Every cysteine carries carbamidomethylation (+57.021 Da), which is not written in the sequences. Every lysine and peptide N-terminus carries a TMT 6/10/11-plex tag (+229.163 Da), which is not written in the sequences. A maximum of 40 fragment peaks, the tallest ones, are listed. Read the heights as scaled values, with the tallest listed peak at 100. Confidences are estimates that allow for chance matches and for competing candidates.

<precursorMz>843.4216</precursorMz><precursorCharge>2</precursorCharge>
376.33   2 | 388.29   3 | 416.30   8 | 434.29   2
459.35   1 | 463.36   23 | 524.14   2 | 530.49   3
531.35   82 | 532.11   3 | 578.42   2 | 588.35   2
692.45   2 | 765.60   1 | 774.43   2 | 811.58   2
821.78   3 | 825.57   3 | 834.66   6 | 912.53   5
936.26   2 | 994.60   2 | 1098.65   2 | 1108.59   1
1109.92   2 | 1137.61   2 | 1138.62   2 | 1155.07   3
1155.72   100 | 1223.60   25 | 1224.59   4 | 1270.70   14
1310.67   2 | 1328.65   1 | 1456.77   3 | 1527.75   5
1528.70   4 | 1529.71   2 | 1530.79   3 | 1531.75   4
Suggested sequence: WN[+0.9840]GWGYNDSK
Confidence: 0.99
Modified residues: deamidation on N2
Monoisotopic mass: 1684.8251 Da
Precursor error: +2.1 ppm
Organism: Homo sapiens
Observed mass: 1684.829 Da
What each peak is: {"y1": 376.33, "a1": 388.29, "b1": 416.30, "y2": 463.36, "b2": 531.35, "y3": 578.42, "b3": 588.35, "y4": 692.45, "b4": 774.43, "parent-H2O(2+)": 834.66, "y6": 912.53, "b6": 994.60, "y7": 1098.65, "b7": 1108.59, "y8-H2O": 1137.61, "y8": 1155.72, "b8": 1223.60, "b8 13C": 1224.59, "y9": 1270.70, "b9": 1310.67}

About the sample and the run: The sample was sourced from Homo sapiens. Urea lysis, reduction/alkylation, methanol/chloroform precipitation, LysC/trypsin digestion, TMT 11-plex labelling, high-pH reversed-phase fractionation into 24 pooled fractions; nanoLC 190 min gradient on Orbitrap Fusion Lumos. Sample conditions: run type: fraction series; strain: Jurkat; material: cells; health: T-cell acute lymphoblastic leukemia cell line; time: 4 hours; tmt channels: vehicle (DMSO) x3, ALV1 1 µM, ALV2 1 µM; fraction: 14. Proteins were subjected to digestion with trypsin. These are CID spectra acquired on Orbitrap Fusion Lumos. Fragment masses are of low resolution, good to about 0.5 m/z.